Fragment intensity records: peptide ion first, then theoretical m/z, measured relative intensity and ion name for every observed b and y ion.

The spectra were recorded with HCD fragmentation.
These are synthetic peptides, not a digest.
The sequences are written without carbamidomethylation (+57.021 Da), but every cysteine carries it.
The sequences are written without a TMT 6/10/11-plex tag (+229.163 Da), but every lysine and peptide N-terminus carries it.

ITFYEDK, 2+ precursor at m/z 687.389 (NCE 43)
376.276  100.0 (y1), 343.254  74.0 (b1), 444.302  46.0 (b2), 491.303  22.0 (y2), 591.370  21.0 (b3), 620.345  13.0 (y3), 783.409  13.0 (y4), 1031.525  12.0 (y6), 998.503  9.0 (b6), 754.434  8.0 (b4),
930.477  7.0 (y5), 883.476  6.0 (b5)

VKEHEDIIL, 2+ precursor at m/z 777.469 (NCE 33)
598.837  100.0 (b6^2), 655.379  40.0 (b7^2), 711.922  22.0 (b8^2), 541.324  8.0 (b5^2), 476.803  6.0 (b4^2), 329.239  2.0 (b1), 815.539  1.0 (b3)

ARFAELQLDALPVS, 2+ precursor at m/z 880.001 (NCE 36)
637.359  100.0 (b9^2), 672.877  54.0 (b10^2), 302.171  23.0 (y3), 1273.710  13.0 (b9), 729.419  12.0 (b11^2), 523.303  11.0 (b7^2), 1344.747  8.0 (b10), 1457.831  6.0 (b11), 579.845  5.0 (b8^2), 205.118  3.0 (y2),
804.457  3.0 (b5), 1045.599  3.0 (b7), 415.255  2.0 (y4), 777.946  1.0 (b12^2), 917.541  1.0 (b6)

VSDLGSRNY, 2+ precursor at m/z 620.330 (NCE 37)
531.298  100.0 (b3), 709.363  89.0 (y6), 911.422  32.0 (y8), 701.403  28.0 (b5), 472.772  20.0 (b7^2), 644.382  20.0 (b4), 329.239  18.0 (b1), 788.435  16.0 (b6), 529.793  9.0 (b8^2), 416.271  6.0 (b2),
596.279  6.0 (y5), 824.390  6.0 (y7), 182.081  4.0 (y1), 296.124  4.0 (y2), 452.225  2.0 (y3)

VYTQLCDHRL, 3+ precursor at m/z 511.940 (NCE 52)
329.239  100.0 (b1), 492.302  46.0 (b2), 425.262  42.0 (y3), 593.350  11.0 (b3), 288.203  9.0 (y2), 700.320  4.0 (y5), 540.289  3.0 (y4), 213.135  2.0 (y3^2), 721.408  2.0 (b4)

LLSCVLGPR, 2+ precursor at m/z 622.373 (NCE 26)
901.492  100.0 (y8), 915.553  98.0 (b6), 343.254  88.0 (b1), 788.408  59.0 (y7), 802.469  53.0 (b5), 972.575  53.0 (b7), 456.338  33.0 (b2), 329.193  25.0 (y3), 175.119  24.0 (y1), 703.401  17.0 (b4),
442.277  11.0 (y4), 543.370  10.0 (b3)